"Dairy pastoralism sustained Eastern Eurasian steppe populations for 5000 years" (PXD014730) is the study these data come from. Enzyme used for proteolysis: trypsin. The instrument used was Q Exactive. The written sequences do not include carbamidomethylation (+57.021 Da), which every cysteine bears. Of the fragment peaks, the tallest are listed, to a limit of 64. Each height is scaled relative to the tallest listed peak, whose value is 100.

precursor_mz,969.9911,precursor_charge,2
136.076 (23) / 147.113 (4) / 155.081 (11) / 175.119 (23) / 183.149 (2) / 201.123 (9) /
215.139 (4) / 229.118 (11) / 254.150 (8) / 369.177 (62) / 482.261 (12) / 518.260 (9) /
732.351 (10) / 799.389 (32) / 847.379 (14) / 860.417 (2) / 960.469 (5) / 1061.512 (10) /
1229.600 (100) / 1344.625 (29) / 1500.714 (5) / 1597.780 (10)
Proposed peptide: IDLPGVDPATIDVDVEDR
Conf.: very high, 99%
Modified residues: none; Precursor mass error: +4.9 ppm; Share of listed intensity explained: 89%; Bond coverage: 11 of 17
Interpreted peaks:
136.076 (23) = ? / 147.113 (4) = ? / 155.081 (11) = int PG / 175.119 (23) = y1 / 183.149 (2) = ? / 201.123 (9) = a2 /
215.139 (4) = int TI / 229.118 (11) = b2 / 254.150 (8) = int PGV / 369.177 (62) = int PGVD / 482.261 (12) = ? / 518.260 (9) = y4 /
732.351 (10) = y6 / 799.389 (32) = y15(2+) / 847.379 (14) = y7 / 860.417 (2) = ? / 960.469 (5) = y8 / 1061.512 (10) = y9 /
1229.600 (100) = y11 / 1344.625 (29) = y12 / 1500.714 (5) = y14 / 1597.780 (10) = y15